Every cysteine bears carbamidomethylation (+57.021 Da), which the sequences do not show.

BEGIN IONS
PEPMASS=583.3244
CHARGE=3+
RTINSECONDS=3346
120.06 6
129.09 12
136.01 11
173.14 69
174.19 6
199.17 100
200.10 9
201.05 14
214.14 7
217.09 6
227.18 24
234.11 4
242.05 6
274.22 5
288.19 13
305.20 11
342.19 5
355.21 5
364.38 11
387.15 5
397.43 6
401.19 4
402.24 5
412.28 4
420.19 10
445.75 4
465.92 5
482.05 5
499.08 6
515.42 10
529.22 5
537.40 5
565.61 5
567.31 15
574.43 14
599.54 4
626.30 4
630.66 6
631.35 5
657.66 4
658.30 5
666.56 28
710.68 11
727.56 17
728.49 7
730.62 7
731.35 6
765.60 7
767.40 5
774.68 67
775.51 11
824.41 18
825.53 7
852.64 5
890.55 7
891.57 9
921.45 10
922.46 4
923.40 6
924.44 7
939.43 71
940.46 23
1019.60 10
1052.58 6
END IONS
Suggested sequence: SISEAIKEYPDLVRK (99%)
PTMs: none | Molecular formula: C78H130N20O25 | Calculated mass: 1746.9516 Da | Mass error: -0.1 ppm | Cleavages seen: 9 of 14 | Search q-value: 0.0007 | Measured neutral mass: 1746.951 Da | Residues whose order the peaks leave open: S1-I2, A5-I6, P10-D11, V13-K15
Assignments:
y1-H2O 129.09
imm. Y 136.01
a2 173.14
b2 201.05
b3 288.19
y6^2 364.38
y3 402.24
y7^2 445.75
y4 515.42
y9^2 574.43
y11^2 666.56
y6 727.56
y6 iso1 728.49
y13^2 774.68
y7 890.55
y8 1019.60

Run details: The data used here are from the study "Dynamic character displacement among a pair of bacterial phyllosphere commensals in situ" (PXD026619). The study's record names Rhizobium sp. Leaf68 and Sphingomonas sp. Leaf257. Cell pellets lysed in urea with sonication, reduced, alkylated, trypsin digested, C18 desalted; analysed by nanoUPLC on Orbitrap Fusion Tribrid, 3% ACN/0.1% FA resolubilization. Cleaved with trypsin. How were the spectra acquired? On Orbitrap Fusion, using HCD. Low-resolution MS/MS; allow 0.5 m/z on fragment masses.